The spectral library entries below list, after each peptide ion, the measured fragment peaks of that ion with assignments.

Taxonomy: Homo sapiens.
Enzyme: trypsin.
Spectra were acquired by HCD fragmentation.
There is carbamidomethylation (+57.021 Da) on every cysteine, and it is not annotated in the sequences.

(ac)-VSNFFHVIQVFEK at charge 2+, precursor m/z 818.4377
999.569  100 [y8]
423.226  97 [y3]
490.232  95 [b4]
873.431  94 [b7]
343.163  91 [b3]
763.438  91 [y6]
774.356  87 [b6]
1114.571  76 [b9]
147.114  74 [y1]
862.508  74 [y7]
120.082  73 [Imm-F]
1146.635  68 [y9]
258.147  62 [y2-H2O]
325.153  57 [b3-H2O]
986.516  55 [b8]
142.087  55 [b1]
276.157  52 [y2]
747.895  51 [y12 2+]
522.294  50 [y4]
1213.632  44 [b10]
202.084  43 [internal SN]
129.103  43 [y1-H2O]
1214.651  42
130.087  41 [y1-NH3]
650.353  39 [y5]
114.092  38 [a1]
809.927  36 [parent-NH3 2+]
110.073  29 [Imm-H]
500.288  28 [y8 2+]
229.119  27 [b2]
1293.700  27 [y10]
724.420  27
285.134  25 [internal FH]
577.351  23
349.152  22 [internal SNF]
1490.772  21
1489.778  20
647.355  13 [y10 2+]
240.135  13
341.220  13 [internal VIQ]
973.501  13
237.136  12 [internal HV]
845.437  12 [a7]
704.375  12 [y11 2+]
277.120  11 [internal FE]
384.203  10 [internal FHV]
184.072  10 [internal SN-H2O]
1360.721  10 [b11]
647.865  9
247.146  9 [internal VF]
633.324  9 [y5-NH3]
573.818  9 [y9 2+]
462.240  9 [a4]
1097.555  9 [b9-NH3]
234.126  9
242.151  8 [internal IQ]
1524.465  8
732.344  8
445.212  8
487.249  8
637.302  8 [b5]
249.125  8 [internal FE-CO]
872.491  8
687.463  7
Match confidence: 0.99